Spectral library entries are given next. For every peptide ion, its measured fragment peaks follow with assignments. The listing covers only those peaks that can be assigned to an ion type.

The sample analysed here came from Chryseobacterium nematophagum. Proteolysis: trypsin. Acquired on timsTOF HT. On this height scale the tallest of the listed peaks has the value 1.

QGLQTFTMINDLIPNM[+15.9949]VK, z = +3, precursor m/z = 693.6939
343.164/0.13 int IND;
393.212/0.05 y(3);
427.230/0.07 b(4);
456.247/0.05 int INDL;
474.202/0.05 int MIND;
507.257/0.08 y(4);
528.281/0.06 b(5);
540.313/0.27 y(5)-64;
604.313/1.00 y(5);
717.397/0.35 y(6);
758.382/0.16 b(7)-18;
776.398/0.16 b(7);
830.484/0.11 y(7);
889.426/0.17 b(8)-18;
907.436/0.20 b(8);
945.501/0.15 y(8);
1059.538/0.09 y(9);
1231.578/0.14 b(11)-18;
1249.590/0.16 b(11);
1362.672/0.05 b(12)
How sure: 99%

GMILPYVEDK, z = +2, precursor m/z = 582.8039
261.122/0.03 int PY;
262.138/0.02 y(2);
302.152/0.05 b(3);
360.193/0.02 int PYV;
373.173/0.01 y(3)-18;
391.182/0.06 y(3);
489.234/0.07 int PYVE;
490.251/0.11 y(4);
507.209/0.01 int YVED;
604.262/0.10 int PYVED;
653.316/0.07 y(5);
732.359/0.05 y(6)-18;
750.367/1.00 y(6);
845.448/0.02 y(7)-18;
863.451/0.26 y(7);
976.536/0.08 y(8)
How sure: 99%

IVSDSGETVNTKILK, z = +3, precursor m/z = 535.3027
586.343/0.31 y(11)-18(2+);
687.367/0.25 y(13)-18(2+);
696.372/0.62 y(13)(2+);
716.468/0.69 y(6);
815.534/0.28 y(7);
916.584/0.35 y(8);
1102.641/0.19 y(10);
1189.679/1.00 y(11);
1490.809/0.36 y(14)
How sure: 99%

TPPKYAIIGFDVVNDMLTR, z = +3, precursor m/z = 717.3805
372.224/0.09 y(3)-17;
442.769/0.09 b(8)(2+);
520.290/0.11 y(4);
602.336/0.11 b(11)(2+);
635.311/0.09 y(5);
651.356/0.10 y(17)(3+);
651.862/0.27 b(12)(2+);
749.357/1.00 y(6);
771.444/0.10 b(7);
848.431/0.86 y(7);
941.532/0.19 b(9);
947.504/0.34 y(8);
976.528/0.16 y(17)(2+);
1062.531/0.26 y(9);
1203.639/0.93 b(11);
1401.793/0.22 b(13)
How sure: 99%